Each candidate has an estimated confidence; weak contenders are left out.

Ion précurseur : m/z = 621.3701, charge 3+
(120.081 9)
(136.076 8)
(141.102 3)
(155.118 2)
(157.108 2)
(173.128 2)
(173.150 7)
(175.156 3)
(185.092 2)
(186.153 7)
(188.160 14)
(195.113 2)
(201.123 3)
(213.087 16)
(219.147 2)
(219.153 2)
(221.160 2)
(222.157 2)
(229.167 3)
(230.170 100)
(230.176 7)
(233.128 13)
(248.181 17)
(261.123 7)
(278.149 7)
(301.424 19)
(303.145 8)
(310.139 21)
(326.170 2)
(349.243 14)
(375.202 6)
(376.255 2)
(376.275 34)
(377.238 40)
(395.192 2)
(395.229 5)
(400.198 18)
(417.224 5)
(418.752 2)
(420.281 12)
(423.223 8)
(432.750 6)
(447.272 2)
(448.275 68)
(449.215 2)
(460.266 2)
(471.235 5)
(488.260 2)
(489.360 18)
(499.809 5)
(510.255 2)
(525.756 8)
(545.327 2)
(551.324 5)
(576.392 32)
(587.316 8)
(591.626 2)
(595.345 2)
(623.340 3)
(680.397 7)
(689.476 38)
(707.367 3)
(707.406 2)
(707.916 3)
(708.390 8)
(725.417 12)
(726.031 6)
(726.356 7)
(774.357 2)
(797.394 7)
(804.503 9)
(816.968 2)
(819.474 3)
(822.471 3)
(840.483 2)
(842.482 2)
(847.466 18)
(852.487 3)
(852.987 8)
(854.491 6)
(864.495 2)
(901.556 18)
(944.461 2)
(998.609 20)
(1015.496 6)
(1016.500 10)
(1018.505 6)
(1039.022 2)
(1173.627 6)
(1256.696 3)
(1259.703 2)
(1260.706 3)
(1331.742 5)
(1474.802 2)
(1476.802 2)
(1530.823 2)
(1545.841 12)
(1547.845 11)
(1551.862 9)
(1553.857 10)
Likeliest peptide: (tmt)-FAPYRPPDISLK(tmt), 0.99
Mods: a TMT 6/10/11-plex tag on the N-terminus and a TMT 6/10/11-plex tag on K12; Elemental formula: C83[13C]8H142N18[15N]2O21; Precursor mass error: +0.9 ppm; Matched intensity: 65%; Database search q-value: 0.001; Protein match: Protein TANC2 (Tanc2, A2A690); Position in protein: 315-326; Taxon: Mus musculus; Neutral mass: 1861.088 Da; Order not fixed by the main ion series: none
Annotated peaks: {"Imm-F": 120.081, "Imm-Y": 136.076, "internal IS-CO": 173.128, "internal PD-CO": 185.092, "internal PP": 195.113, "internal IS": 201.123, "internal PD": 213.087, "whole tag": 230.170, "internal PY-CO": 233.128, "internal PY": 261.123, "internal PPD": 310.139, "internal PDI": 326.170, "a1": 349.243, "y1": 376.275, "b1": 377.238, "internal PYR": 417.224, "a2": 420.281, "internal PPDI": 423.223, "b5²⁺": 432.750, "b2": 448.275, "internal APYR": 488.260, "y2": 489.360, "y7²⁺": 499.809, "internal PPDIS": 510.255, "b3": 545.327, "y3": 576.392, "b8²⁺": 587.316, "internal PPDISL": 623.340, "a4": 680.397, "y4": 689.476, "y10²⁺": 707.916, "b4": 708.390, "internal PYRPPD": 726.356, "y5": 804.503, "b5-NH3": 847.466, "b5": 864.495, "y6": 901.556, "y7": 998.609, "b8": 1173.627}

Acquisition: This sample is of Mus musculus origin. Conditions of this sample: run type: fraction series; material: hippocampus; time: 12 months of age; extract: RIPA-insoluble fraction (8 M urea, 2% SDS); tmt mix: wild type and N40K transgenic; fraction: 30. Proteolytic enzyme: trypsin. Fragmentation was carried out by HCD, with Q Exactive HF as the instrument.